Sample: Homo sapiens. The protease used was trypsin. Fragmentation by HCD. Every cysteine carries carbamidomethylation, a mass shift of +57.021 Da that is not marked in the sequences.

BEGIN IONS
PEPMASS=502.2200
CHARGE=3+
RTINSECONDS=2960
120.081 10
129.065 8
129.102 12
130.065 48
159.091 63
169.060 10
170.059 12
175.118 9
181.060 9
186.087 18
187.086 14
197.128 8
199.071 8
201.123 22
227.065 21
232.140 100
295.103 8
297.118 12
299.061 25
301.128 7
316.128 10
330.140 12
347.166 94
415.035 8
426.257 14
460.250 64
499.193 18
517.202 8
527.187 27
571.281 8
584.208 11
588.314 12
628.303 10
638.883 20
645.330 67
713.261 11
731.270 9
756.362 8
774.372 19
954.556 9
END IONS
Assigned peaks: 175.118 (y1) | 232.140 (y2) | 347.166 (y3) | 460.250 (y4) | 588.314 (y5) | 645.330 (y6) | 774.372 (y7) | 731.270 (b6) | 330.140 (y3-NH3) | 571.281 (y5-NH3) | 628.303 (y6-NH3) | 756.362 (y7-H2O) | 227.065 (b2-H2O) | 527.187 (b5-H2O) | 713.261 (b6-H2O) | 186.087 (int GQ) | 301.128 (int GGW) | 316.128 (int WE) | 159.091 (W immonium)
Peptide: EDGGWWEGQIN[Deamidated]GR
ID confidence: 0.99
Not ruled out: -
Calculated monoisotopic mass: 1503.6379 Da
Cleavages seen: 7 of 12
Source protein: SH3 domain-containing kinase-binding protein 1 (SH3KBP1, Q96B97)
Location: 32-44
Organism: Homo sapiens
Observed mass: 1503.638 Da
Residues the ladder does not order: E1-W6